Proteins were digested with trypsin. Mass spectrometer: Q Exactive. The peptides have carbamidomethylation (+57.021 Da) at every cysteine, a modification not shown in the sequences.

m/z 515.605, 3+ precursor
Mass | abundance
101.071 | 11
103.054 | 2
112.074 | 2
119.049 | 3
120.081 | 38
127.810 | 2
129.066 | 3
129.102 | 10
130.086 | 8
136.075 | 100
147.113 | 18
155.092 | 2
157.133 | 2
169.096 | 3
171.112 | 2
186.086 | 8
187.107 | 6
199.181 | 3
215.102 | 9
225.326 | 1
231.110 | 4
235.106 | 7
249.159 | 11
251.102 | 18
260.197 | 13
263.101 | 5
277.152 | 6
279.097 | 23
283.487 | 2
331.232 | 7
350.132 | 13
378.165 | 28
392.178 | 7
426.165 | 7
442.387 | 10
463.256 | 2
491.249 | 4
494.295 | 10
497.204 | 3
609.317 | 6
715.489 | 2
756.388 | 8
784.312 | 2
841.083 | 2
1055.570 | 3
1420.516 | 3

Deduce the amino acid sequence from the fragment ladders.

The precursor is at m/z 515.605, its charge is 3+, and its neutral mass is 1543.793 Da.

y series from the C-terminal end, starting value H2O + H+ (19.018):
y1 147.113: +128.095 = K
y2 260.197: +113.084 = L/I
y3 331.232: +71.035 = A
y4 494.295: +163.063 = Y
y5 609.317: +115.022 = D
y6 756.388: +147.071 = F
Step from the last y ion to MH+: 788.41 = a gap that this step does not resolve

b series, reading in from the N-terminus, initial value a proton (1.007):
b2 215.102: +214.095 = tentatively D + V, order unknown
b3 378.165: +163.063 = Y
b4 491.249: +113.084 = L/I

Joining the ladders at b 491.249 and y 756.388: 298.17 = a gap that this step does not resolve

What the steps support is <gap 214.095>YL<gap 298.17>FDYALK; they leave the rest open. Each L may be isoleucine.

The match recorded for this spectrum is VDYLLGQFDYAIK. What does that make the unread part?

214.095 = VD (calculated 214.095)
298.17 = LGQ (calculated 298.164)
Peptide mass: 1543.792 Da (calculated).

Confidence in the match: secure
Assigned peaks: 101.071 immonium Q | 120.081 immonium F | 129.102 y1-H2O | 130.086 y1-NH3 | 136.075 immonium Y | 147.113 y1 | 171.112 int(LG) | 186.086 int(GQ) | 187.107 a2 | 215.102 b2 | 235.106 int(YA) | 249.159 int(YL-CO) | 251.102 int(DY-CO) | 260.197 y2 | 263.101 int(FD) | 277.152 int(YL) | 279.097 int(DY) | 331.232 y3 | 350.132 int(DYA) | 378.165 b3 | 392.178 int(DYL) | 426.165 int(FDY) | 463.256 a4 | 491.249 b4 | 494.295 y4 | 497.204 int(FDYA) | 609.317 y5 | 756.388 y6